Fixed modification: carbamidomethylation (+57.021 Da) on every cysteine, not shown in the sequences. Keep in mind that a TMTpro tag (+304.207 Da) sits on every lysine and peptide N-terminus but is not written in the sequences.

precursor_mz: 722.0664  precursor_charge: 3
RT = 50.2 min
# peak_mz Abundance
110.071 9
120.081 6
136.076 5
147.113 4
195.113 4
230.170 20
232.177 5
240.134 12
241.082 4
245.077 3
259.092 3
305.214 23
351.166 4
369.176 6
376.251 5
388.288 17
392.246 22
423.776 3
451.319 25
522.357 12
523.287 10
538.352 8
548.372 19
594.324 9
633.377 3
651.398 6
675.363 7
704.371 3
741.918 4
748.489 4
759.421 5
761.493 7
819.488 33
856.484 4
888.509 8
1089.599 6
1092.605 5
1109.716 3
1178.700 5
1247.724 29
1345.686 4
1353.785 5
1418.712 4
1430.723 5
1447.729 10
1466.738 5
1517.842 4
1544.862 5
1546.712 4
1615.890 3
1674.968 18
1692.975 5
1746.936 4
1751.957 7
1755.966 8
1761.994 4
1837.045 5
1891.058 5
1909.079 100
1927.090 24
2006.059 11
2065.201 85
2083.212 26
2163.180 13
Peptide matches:
* SPGEAKS[Phospho]PAEAK - 99%
PTMs: phosphorylation on S7 | Intensity explained: 28% | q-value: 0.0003 | Precursor neutral mass: 2163.177 Da
Fragment assignments: y1 451.319 | y2 522.357 | y3 651.398 | y5 819.488 | b1 392.246 | b4 675.363 | b6 1178.700 | y6-H3PO4 888.509 | y11-H3PO4 1674.968 | b7-H3PO4 1247.724 | b10-H3PO4 1544.862 | b11-H3PO4 1615.890 | internal PAEA 369.176 | intact tag 305.214

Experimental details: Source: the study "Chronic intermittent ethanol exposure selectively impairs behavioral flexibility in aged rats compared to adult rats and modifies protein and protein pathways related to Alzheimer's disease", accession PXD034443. The sample under study is from Rattus norvegicus. Experimental condition: material: hippocampus; time: young adult (8 weeks old at start); extract: phosphopeptide enrichment; tmt mix: ethanol gavage and water gavage rats; fraction: 3. Proteolysis was carried out with trypsin. The experiment used Q Exactive HF as its mass spectrometer.